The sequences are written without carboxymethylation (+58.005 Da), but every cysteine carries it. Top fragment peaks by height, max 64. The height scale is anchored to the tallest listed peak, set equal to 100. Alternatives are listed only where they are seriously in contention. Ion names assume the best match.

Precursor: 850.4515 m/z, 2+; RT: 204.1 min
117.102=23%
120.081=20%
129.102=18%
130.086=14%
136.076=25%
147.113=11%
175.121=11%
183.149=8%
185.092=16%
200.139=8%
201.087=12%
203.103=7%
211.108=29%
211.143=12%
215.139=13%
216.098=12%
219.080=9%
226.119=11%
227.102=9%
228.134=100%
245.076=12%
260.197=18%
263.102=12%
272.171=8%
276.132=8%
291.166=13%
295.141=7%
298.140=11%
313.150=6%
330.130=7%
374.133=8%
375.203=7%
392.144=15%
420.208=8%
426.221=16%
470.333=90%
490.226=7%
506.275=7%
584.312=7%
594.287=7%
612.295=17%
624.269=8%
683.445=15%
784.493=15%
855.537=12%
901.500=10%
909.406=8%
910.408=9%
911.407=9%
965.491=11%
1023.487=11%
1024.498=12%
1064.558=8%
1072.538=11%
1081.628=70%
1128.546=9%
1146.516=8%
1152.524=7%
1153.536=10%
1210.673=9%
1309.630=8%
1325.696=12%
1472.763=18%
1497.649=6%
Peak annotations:
* 147.113 = y1 +K
* 260.197 = y2 +L
* 470.333 = y4 +PI
* 683.445 = y7 +GGV
* 784.493 = y8 +T
* 855.537 = y9 +A
* 1081.628 = y11 +PE
* 1210.673 = y12 +E
* 1325.696 = y13 +D
* 1472.763 = y14 +F
* 228.134 = b2 +VQ
* 375.203 = b3 +F
* 490.226 = b4 +D
* 129.102 = y1-H2O
* 130.086 = y1-NH3
* 211.108 = b2-NH3
* 200.139 = a2
* 183.149 = internal PI-CO
* 201.087 = internal EA
* 211.143 = internal PI
* 216.098 = internal TGG
* 227.102 = internal EP
* 245.076 = internal DE
* 263.102 = internal FD
* 276.132 = internal QF
* 298.140 = internal PEA
* 374.133 = internal FDE-H2O
* 392.144 = internal FDE
* 120.081 = immonium F
Best candidate: VQFDEPEATGGVPILK
Certainty: secure, 99%
Other possibilities: n/a
PTMs: none
Monoisotopic mass: 1698.8829 Da
Cleavages seen: 10 of 15
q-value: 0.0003
Measured neutral mass: 1698.888 Da
Order taken from the database: V1-Q2, P6-E7, G10-V12, P13-I14

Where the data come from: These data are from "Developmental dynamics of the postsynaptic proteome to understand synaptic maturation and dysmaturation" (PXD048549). Organisms in this study: Callithrix jacchus and Mus musculus. Peptides were generated by digestion with trypsin. Mass spectrometer: Q Exactive HF-X. Fragmentation method: HCD.